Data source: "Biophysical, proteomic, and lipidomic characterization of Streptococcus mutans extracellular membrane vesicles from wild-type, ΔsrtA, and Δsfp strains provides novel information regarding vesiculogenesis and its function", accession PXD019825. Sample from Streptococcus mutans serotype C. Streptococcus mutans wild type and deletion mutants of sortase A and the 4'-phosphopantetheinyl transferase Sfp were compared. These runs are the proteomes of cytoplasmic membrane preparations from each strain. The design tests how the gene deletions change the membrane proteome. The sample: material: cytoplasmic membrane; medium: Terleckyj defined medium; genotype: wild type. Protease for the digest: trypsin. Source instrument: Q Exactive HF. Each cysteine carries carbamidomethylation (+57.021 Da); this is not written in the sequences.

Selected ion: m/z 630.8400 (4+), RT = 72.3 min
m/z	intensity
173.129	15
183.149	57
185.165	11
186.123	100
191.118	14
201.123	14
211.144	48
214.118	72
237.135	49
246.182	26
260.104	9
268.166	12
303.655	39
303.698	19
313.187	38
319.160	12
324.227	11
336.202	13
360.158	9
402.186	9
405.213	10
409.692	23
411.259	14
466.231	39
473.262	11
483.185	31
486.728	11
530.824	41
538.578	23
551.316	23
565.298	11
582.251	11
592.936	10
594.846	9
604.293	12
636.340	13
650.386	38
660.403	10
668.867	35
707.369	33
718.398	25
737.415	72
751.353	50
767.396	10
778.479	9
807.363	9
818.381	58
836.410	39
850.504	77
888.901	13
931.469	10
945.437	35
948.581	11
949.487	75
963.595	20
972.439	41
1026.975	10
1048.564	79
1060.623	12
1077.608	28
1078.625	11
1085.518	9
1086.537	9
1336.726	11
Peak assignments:
ion	m/z
y2 +VK	246.182
y6	650.386
y7 +K	778.479
y9 +GL	948.581
y12 +MQE	1336.726
y12(2+)	668.867
y13(2+) +V	718.398
b2 +VH	237.135
b3 +V	336.202
b4 +H	473.262
b7 +TED	818.381
b7(2+)	409.692
b9 +PG	972.439
b9(2+)	486.728
internal PGL	268.166
internal YGAL	405.213
internal HTED	483.185
Suggested sequence: VHVHTEDPGLVMQEGLKYGALVK
Match confidence: confident, 99%
Modifications: none
Elemental formula: C113H182N30O33S
Calculated monoisotopic mass: 2519.3206 Da
Error: +4.1 ppm
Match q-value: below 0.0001
Source protein: DAK2 domain-containing protein (IGS65_006665, A0AAX1K0X4)
Observed mass: 2519.331 Da
Order taken from the database: V1-H2, T5-D7, P8-G9, M12-E14, G15-L16, Y18-L21, V22-K23